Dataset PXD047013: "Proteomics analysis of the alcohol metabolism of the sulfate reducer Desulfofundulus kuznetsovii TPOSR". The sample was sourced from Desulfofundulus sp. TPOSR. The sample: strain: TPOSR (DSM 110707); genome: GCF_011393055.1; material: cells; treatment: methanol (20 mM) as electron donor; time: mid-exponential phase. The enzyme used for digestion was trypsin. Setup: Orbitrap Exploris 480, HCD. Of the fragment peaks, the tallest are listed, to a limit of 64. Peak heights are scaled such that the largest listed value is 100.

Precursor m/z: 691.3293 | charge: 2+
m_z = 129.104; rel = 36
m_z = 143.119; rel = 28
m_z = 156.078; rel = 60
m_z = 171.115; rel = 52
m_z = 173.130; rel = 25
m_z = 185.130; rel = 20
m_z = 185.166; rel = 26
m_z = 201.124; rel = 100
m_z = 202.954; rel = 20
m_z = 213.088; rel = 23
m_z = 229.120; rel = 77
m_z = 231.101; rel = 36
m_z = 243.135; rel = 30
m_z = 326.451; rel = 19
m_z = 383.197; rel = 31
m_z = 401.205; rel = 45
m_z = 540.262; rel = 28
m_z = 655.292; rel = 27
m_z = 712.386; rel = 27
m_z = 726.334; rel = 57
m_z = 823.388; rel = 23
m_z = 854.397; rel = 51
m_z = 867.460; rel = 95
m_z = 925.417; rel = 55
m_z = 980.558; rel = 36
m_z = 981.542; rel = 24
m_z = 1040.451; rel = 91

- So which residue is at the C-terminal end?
  The residue is arginine (R).

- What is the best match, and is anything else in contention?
  DLLDAQADMFSR - high, 99%

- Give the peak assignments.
  - 201.124: a2+
- 229.120: b2+
- 540.262: y4+
- 655.292: y5+
- 726.334: y6+
- 854.397: y7+
- 925.417: y8+
- 1040.451: y9+

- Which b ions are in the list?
  b2.

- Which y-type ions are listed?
  y4, y5, y6, y7, y8 and y9.